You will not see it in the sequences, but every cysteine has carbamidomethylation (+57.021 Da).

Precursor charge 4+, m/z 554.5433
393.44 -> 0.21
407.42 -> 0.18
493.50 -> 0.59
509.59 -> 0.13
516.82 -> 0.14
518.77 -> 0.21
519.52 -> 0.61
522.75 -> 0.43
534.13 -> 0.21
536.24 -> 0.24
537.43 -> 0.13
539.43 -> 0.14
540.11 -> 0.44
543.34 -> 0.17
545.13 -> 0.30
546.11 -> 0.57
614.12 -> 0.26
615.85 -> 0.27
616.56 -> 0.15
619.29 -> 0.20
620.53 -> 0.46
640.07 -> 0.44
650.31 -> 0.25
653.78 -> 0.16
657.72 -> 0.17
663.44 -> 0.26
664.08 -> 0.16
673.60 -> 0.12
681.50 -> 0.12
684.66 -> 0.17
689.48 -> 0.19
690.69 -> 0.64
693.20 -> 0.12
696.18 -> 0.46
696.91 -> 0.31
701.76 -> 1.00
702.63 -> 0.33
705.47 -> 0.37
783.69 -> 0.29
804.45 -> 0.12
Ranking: {"LNERHYGDLQGKDKAETLK": "99%"}
Chemical formula: C95H155N29O32; Error: +2.2 ppm; Share of listed intensity explained: 42%; Bond coverage: 9 of 18; Residues the ladder does not order: L1-E3, R4-H5, L9-Q10, G11-K12, K14-L18
Fragment assignments:
ion	m/z
b6(2+)	407.42
b8(2+)	493.50
y14(3+)	522.75
y5-18	543.34
b10(2+)	614.12
y11(2+)	615.85
y16(3+)	620.53
b5	650.31
y12(2+)	673.60
y6	689.48
b18(3+)	690.69
y13(2+) or y18(3+)	701.76
y14(2+)	783.69
y7	804.45

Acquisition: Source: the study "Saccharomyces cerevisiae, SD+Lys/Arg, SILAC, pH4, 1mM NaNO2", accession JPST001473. The specimen is from Saccharomyces cerevisiae. Sample details: material: whole cells; medium: SD medium pH 4.0 with arginine and lysine; time: 1 h; extract: SDS-PAGE gel slice, trypsin digest; silac mix: light untreated control and heavy 1 mM NaNO2. enzyme=trypsin. For these measurements the instrument was LTQ Orbitrap and fragmentation was done by CID. Fragment m/z values are accurate only to about 0.5.